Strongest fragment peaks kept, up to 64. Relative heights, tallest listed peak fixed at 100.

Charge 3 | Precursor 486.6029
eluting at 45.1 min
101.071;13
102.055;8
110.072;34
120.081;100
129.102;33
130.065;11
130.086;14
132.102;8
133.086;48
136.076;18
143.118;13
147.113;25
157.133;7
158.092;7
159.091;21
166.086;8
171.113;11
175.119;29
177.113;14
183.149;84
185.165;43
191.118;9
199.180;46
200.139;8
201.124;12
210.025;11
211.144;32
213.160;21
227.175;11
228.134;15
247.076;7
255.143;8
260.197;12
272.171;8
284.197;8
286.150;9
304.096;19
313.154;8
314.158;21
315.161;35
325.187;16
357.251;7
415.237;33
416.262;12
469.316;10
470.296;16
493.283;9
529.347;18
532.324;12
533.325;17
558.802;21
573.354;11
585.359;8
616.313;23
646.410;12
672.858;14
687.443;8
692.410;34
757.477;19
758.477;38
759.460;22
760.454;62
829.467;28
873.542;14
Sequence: ILDMGVHYIAGLR - 99%
PTMs: none; Calculated mass: 1456.7861 Da; Mass error: +0.6 ppm; Termini: one end was not made by the enzyme
Assigned peaks:
ion	m/z
y1	175.119
y4	416.262
y5	529.347
y6	692.410
y7	829.467
y7 2+	415.237
y9 2+	493.283
y10 2+	558.802
y11 2+	616.313
y12 2+	672.858
b2	227.175
y1-NH3	158.092
a2	199.180
int(DMG)	304.096
Imm-H	110.072
Imm-Y	136.076

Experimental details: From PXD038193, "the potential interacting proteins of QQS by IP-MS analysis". Sample organism: Arabidopsis thaliana. Experimental condition: material: anthers; time: flower stage 12-15; genotype: QQS overexpression (35S:QQS-Flag); extract: anti-FLAG immunoprecipitation. Cleavage enzyme: trypsin. Fragment spectra were generated by HCD and measured on LTQ.